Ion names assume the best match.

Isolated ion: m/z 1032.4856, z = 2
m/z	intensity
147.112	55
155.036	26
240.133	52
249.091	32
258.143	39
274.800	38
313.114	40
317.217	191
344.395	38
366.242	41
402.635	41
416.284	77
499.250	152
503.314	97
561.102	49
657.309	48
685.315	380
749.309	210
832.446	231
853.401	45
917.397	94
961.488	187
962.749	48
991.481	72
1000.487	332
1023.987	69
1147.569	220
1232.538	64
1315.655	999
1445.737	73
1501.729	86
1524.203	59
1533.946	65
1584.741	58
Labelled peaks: {"147.112": "y1+", "240.133": "b2-H2O+", "258.143": "b2+", "317.217": "y3+", "416.284": "y4+", "499.250": "b5-CH4SO+", "503.314": "y5+", "685.315": "b7-CH4SO+", "749.309": "b7+", "832.446": "y9+", "853.401": "b9-CH4SO+", "917.397": "b9+", "961.488": "y10+", "1000.487": "precursor-CH4SO++", "1147.569": "y11+", "1315.655": "y13+", "1501.729": "y15+"}
ID: KESAM[+15.9949]GEPAWEGSGQSVGLK, probability 0.99
Calculated monoisotopic mass: 2062.9630 Da
Error: -3.1 ppm
Explained intensity: 80%
Protein: Actin-modulator (MEDL_13851, A0A8S3QXW2)
Position in protein: 30-49
Protein's organism: Mytilus edulis
Measured neutral mass: 2062.957 Da

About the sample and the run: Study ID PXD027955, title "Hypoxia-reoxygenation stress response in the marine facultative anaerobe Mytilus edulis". The sample material stems from Mytilus edulis. The sample: material: digestive gland mitochondria; extract: phosphoprotein enrichment; treatment: hypoxia-reoxygenation (10 min anoxia, 15 min reoxygenation). Protein cleavage by trypsin. The mass spectrometer used for acquisition was Q Exactive.